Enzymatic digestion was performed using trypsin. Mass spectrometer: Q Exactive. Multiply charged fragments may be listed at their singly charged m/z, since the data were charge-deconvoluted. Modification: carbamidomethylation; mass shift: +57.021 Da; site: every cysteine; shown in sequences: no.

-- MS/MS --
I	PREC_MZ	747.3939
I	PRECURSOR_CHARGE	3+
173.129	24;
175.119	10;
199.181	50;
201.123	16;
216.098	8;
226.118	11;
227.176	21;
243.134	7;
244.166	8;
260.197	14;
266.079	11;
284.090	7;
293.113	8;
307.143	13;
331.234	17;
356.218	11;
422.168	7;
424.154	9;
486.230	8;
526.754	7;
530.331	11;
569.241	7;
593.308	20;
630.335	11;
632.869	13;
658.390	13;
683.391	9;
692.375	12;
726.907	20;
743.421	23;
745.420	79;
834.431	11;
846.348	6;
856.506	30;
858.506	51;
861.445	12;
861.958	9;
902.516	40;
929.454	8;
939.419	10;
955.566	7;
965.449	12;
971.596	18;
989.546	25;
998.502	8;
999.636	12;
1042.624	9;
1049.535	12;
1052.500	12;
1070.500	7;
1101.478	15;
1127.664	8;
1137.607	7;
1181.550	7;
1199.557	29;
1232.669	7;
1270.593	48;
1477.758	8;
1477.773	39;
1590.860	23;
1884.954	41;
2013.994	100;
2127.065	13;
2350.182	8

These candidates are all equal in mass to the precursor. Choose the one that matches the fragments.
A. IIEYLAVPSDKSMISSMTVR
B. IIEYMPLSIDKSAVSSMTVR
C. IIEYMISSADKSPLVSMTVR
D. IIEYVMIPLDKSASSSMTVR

Result: C, IIEYMISSADKSPLVSMTVR. Tally of matched b and y ions: 8 for A, 9 for B, 14 for C and 8 for D.

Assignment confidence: 0.99
Labelled peaks: y_1 (175.119), a_2 (199.181), b_2 (227.176), b_3 (356.218), internal-EYM (424.154), y_5 (593.308), y_6 (692.375), y_16^2+ (861.445), y_8 (902.516), y_9 (989.546), y_18-H2O^2+ (998.502), y_11 (1232.669), y_14 (1477.773), y_15 (1590.860), y_17 (1884.954), y_18 (2013.994), y_19 (2127.065)